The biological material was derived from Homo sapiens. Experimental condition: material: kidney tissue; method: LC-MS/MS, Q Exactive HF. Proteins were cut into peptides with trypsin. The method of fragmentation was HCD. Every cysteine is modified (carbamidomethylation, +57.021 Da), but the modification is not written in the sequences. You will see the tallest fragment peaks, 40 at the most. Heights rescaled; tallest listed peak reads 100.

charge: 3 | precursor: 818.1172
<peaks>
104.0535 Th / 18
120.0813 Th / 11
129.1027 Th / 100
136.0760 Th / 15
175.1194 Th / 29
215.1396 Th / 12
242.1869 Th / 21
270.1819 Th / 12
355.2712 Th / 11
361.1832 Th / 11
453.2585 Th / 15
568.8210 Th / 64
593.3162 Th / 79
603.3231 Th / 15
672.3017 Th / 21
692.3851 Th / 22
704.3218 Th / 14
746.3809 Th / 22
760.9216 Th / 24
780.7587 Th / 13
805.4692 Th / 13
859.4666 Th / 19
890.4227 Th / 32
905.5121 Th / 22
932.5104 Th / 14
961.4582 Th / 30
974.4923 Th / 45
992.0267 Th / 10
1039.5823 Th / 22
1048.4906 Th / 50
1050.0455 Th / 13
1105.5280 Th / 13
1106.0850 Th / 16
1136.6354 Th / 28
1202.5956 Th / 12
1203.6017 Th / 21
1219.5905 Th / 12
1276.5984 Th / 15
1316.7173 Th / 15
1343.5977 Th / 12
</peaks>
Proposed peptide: IKLDGYELPSSLPPHLVPPSHR (prob. 0.99)
Modifications: none | Chemical formula: C113H178N30O31 | Protein match: EH domain-containing protein 4 (EHD4, Q9H223) | Position in protein: 513-534 | Neutral mass: 2451.330 Da
Ions assigned: Imm-Y 136.0760; y1 175.1194; b2 242.1869; b3 355.2712; y10 2+ 568.8210; y5 593.3162; y6 692.3851; y14 2+ 760.9216; y7 805.4692; b8 932.5104; y18 2+ 992.0267; y9 1039.5823; y20 2+ 1106.0850; y10 1136.6354; b12 1316.7173